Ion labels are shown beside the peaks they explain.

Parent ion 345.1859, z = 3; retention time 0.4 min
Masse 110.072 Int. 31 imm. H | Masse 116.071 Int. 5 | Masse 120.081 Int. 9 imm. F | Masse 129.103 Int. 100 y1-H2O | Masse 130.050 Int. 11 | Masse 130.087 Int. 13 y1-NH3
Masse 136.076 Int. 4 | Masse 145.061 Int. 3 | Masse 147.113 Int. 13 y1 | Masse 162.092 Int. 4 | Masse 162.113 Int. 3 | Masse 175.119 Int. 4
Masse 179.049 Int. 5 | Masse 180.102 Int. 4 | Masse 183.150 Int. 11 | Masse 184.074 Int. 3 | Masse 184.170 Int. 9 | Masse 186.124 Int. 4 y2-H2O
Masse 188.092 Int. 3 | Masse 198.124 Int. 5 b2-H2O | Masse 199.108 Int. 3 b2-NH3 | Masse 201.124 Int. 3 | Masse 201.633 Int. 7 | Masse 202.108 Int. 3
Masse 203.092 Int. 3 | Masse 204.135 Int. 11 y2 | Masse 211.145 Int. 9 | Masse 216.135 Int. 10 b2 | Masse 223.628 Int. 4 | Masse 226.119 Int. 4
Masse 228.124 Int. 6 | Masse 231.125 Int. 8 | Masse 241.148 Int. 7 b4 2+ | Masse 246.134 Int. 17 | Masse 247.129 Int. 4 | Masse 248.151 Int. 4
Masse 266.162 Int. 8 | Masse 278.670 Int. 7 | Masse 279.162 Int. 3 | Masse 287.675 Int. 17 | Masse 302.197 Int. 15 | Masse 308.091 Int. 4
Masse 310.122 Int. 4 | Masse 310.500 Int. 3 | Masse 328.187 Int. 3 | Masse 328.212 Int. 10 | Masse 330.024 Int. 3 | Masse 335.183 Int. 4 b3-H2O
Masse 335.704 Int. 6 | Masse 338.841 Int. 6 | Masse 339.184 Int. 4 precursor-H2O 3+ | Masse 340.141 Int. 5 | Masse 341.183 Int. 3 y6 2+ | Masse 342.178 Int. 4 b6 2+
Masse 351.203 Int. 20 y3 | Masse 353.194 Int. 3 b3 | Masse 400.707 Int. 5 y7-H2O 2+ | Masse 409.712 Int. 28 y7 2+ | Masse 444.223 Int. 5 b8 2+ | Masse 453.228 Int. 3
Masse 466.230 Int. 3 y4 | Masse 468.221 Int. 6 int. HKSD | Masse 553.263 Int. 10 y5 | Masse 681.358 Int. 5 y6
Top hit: SKHKSDFGK (0.99)
Modified residues: none
Formula: C45H72N14O14
Intensity explained: 56%
Cleavages seen: 7 of 8
Measured neutral mass: 1032.536 Da
Residues whose order the peaks leave open: S1-K2

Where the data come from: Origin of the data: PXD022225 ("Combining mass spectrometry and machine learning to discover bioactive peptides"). Taxonomy: Mus musculus. Peptidome map of seven metabolically active mouse tissues (liver, muscle, ileum, brain, pancreas, epididymal and subcutaneous fat) from four diabetes-research mouse groups: leptin receptor-deficient db/db versus db/+ on C57BL/KS, and C57BL/6J on low-fat versus high-fat diet, with 12 animals per group. The data were used to train a machine learning model that ranks candidate bioactive peptides, some of which were then tested for function. Heat-stabilized tissue extracted with 0.5% acetic acid or 6 M urea, 10 kDa MWCO filtration, C8 StageTips, no reduction/alkylation; nano-LC C18 160 min gradient on Q Exactive/QE HF, top6 HCD DDA. Experimental condition: material: liver; strain: C57BL/KS; genotype: Lepr db/+; health: lean control; time: age 15 weeks. Proteolytic digestion was not part of the sample preparation. Fragmentation = HCD.